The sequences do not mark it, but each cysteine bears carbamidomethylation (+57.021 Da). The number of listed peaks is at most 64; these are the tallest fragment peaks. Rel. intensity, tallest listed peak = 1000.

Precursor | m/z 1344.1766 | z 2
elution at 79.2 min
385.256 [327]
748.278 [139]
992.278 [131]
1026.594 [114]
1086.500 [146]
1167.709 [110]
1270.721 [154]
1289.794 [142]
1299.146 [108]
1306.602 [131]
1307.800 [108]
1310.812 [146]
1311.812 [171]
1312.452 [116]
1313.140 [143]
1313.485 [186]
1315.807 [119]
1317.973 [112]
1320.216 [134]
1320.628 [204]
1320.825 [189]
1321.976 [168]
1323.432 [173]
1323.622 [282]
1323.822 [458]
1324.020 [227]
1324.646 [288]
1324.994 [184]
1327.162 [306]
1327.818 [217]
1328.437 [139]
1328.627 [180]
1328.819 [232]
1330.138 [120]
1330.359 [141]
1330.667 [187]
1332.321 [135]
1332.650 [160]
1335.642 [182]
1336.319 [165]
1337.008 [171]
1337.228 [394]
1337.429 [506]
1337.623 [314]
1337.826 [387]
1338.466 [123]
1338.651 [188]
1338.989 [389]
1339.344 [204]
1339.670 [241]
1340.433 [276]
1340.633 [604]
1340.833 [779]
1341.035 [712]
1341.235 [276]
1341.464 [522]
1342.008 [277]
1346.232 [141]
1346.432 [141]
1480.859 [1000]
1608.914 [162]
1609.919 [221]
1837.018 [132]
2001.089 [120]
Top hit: MSPDAGEYDLQPILMQLESAIPLR
Conf.: probable
Close rivals: nothing close
Modifications: none
Formula: C118H191N29O38S2
Precursor error: +1.5 ppm
Explained intensity: 14%
Backbone bonds with an ion: 6 of 23
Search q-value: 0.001
Protein match: Sll5033 protein (sll5033, Q6ZEU7)
Organism: Synechocystis sp.
Measured neutral mass: 2686.339 Da
Residues the ladder does not order: M1-Y8, D9-L10, P12-I13, L14-M15, Q16-I21, P22-R24
Peak labels: 385.256 is y3; 1026.594 is y9; 1270.721 is y11; 1480.859 is y13; 1608.914 is y14; 1609.919 is y14 isotope; 1837.018 is y16

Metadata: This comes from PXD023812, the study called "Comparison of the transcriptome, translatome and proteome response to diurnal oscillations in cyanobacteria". The sample was sourced from Synechocystis sp. PCC 6803 substr. GT-I. The sample: strain: PCC 6803 substrain GT-I; material: cells; medium: BG-11; setting: turbidostat photobioreactor, artificial day-night light regime, 7% CO2. Proteins were cut into peptides with trypsin. Acquisition details: instrument Q Exactive HF, fragmentation HCD.